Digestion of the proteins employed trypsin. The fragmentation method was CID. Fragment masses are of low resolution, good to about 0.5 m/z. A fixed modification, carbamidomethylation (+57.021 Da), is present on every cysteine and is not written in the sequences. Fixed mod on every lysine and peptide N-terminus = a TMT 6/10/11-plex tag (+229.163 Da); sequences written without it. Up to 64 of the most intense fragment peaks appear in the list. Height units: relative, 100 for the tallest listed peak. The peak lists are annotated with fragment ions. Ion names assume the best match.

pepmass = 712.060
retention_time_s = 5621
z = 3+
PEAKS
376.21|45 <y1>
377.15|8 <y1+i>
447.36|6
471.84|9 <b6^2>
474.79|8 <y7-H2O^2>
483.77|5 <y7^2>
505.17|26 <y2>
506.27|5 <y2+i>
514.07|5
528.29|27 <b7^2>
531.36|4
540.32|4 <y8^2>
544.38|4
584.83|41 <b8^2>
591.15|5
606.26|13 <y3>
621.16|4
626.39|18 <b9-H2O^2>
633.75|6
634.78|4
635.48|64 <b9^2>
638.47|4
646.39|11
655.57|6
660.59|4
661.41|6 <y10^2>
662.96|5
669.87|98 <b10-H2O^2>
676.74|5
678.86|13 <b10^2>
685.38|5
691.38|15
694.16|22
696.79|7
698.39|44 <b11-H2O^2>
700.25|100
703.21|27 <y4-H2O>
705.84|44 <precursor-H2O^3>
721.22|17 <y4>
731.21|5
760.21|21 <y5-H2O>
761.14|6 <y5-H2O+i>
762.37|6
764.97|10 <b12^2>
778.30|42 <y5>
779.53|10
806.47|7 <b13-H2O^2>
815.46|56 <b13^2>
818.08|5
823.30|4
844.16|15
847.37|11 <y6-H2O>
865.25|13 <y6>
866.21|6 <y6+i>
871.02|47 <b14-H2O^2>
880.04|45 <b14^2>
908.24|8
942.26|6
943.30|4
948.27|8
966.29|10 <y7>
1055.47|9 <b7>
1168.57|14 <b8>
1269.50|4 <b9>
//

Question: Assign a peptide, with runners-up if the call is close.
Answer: ENIINELLTSGDTEK
Probability correct: 0.99

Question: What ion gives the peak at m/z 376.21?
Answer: At m/z 376.21: y1, corresponding to the last residue (K), charge 1+.